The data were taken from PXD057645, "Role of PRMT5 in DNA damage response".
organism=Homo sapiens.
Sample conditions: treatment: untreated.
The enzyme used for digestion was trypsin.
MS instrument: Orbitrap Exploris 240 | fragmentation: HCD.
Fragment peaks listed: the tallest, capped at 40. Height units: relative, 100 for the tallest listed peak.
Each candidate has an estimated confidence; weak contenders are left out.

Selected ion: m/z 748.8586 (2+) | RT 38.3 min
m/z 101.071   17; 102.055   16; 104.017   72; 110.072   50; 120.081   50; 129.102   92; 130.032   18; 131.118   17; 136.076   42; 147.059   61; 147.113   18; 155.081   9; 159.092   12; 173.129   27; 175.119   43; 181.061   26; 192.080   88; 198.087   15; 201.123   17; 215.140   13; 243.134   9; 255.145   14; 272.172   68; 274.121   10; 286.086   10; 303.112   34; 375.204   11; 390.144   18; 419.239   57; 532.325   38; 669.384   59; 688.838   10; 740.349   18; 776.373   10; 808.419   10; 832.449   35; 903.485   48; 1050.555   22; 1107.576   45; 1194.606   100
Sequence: C[Propionamide]QSGFAYHLFPR
Est. probability: 75%
Runners-up: none found
Precursor neutral mass: 1495.703 Da
Peak labels: y10 at 1194.606, y2 at 272.172, a1 at 147.059, y5 at 669.384, y3 at 419.239, Imm-F at 120.081, Imm-H at 110.072, y7 at 903.485, y9 at 1107.576, y1 at 175.119, Imm-Y at 136.076, y4 at 532.325, y6 at 832.449, b2 at 303.112, y8 at 1050.555, b3 at 390.144, p-NH3++ at 740.349, Imm-Q at 101.071, y2-NH3 at 255.145, b2-NH3 at 286.086